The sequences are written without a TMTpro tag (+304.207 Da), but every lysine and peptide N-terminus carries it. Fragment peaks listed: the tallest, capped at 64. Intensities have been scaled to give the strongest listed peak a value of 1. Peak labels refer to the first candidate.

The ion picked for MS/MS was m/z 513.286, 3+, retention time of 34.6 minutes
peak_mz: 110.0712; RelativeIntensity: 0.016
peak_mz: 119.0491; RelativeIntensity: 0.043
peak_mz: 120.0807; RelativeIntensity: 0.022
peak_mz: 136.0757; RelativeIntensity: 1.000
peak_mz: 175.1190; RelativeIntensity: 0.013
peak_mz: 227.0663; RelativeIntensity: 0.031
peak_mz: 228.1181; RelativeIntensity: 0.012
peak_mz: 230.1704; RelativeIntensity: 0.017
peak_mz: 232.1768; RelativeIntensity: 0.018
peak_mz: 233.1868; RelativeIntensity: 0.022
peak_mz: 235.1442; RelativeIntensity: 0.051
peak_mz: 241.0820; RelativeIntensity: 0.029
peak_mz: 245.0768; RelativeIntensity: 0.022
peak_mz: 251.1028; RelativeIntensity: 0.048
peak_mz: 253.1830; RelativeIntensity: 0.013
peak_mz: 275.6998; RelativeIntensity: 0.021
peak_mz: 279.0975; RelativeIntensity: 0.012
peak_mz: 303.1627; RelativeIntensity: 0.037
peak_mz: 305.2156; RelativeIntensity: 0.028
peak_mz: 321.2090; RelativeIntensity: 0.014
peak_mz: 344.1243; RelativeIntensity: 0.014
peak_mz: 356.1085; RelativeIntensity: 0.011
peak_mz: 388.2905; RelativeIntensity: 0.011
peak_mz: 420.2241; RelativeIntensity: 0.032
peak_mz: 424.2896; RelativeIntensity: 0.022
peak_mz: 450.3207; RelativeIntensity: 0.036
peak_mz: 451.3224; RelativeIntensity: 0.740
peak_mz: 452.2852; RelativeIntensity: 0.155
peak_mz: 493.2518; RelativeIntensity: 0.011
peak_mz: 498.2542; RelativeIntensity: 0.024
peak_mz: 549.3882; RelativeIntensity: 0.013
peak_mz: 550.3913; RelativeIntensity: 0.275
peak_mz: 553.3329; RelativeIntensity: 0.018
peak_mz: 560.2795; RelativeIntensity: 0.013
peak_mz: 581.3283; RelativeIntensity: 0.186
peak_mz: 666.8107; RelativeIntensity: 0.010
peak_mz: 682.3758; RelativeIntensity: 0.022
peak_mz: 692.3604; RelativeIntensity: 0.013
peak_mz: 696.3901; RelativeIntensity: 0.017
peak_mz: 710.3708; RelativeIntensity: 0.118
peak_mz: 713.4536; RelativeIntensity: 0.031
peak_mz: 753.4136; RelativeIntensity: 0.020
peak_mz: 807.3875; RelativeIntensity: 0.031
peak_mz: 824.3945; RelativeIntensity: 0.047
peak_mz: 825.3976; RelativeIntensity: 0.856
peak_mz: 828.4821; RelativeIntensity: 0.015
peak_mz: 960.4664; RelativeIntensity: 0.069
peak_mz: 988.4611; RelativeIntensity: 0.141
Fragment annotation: 451.3224: y1 | 550.3913: y2 | 275.6998: y2^2 | 713.4536: y3 | 828.4821: y4 | 452.2852: b1 | 581.3283: b2 | 710.3708: b3 | 825.3976: b4 | 988.4611: b5 | 692.3604: b3-H2O | 807.3875: b4-H2O | 424.2896: a1 | 553.3329: a2 | 682.3758: a3 | 960.4664: a5 | 227.0663: int. ED-H2O | 245.0768: int. ED | 251.1028: int. DY-CO | 279.0975: int. DY | 120.0807: Imm-F | 136.0757: Imm-Y | 305.2156: tag ion
Candidate: FEEDYVK, 0.99
Modified residues: only the fixed ones; Molecular formula: C59[13C]14H110N10[15N]4O21; Calculated monoisotopic mass: 1536.8321 Da; Share of listed intensity explained: 88%; Protein: Sulfotransferase 1 family member D1 (Sult1d1, Q3UZZ6); Position in protein: 276-282; Protein's organism: Mus musculus; Precursor neutral mass: 1536.836 Da; Residues whose order the peaks leave open: none

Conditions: Taxonomy: Mus musculus. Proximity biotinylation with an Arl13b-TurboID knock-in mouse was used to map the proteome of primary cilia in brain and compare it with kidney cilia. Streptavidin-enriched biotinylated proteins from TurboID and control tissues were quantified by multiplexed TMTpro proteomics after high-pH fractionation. Sample details: extract: streptavidin-enriched biotinylated proteins; fraction: fraction 3. The protein sample was treated with trypsin for digestion. Tandem mass spectra were obtained by HCD.